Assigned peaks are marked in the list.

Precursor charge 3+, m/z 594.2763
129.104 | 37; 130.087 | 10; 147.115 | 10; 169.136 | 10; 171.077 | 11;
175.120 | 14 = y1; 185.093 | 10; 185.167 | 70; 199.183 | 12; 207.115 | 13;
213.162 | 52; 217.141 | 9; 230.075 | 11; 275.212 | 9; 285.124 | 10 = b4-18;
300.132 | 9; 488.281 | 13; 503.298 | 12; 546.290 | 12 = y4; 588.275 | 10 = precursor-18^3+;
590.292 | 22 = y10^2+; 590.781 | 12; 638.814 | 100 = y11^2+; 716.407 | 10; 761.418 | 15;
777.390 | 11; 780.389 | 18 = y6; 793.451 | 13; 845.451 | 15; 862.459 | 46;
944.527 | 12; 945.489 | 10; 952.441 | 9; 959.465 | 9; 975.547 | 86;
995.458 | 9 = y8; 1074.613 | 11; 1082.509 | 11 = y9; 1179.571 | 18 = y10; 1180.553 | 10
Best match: GGSTSDPPSSQSFSFHR
Assignment confidence: 90%
Modified residues: none
Formula: C75H109N23O28
Precursor mass error: +14.5 ppm
Share of listed intensity explained: 28%
Backbone bonds with an ion: 7 of 16
Species: Homo sapiens
Peptide ends: one end was not made by the enzyme

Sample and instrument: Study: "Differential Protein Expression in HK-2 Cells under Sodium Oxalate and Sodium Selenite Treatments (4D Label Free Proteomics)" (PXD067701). Species sampled: Homo sapiens. Sample details: strain: HK-2; material: cells. The digestion used trypsin. Acquisition details: instrument Q Exactive, fragmentation HCD.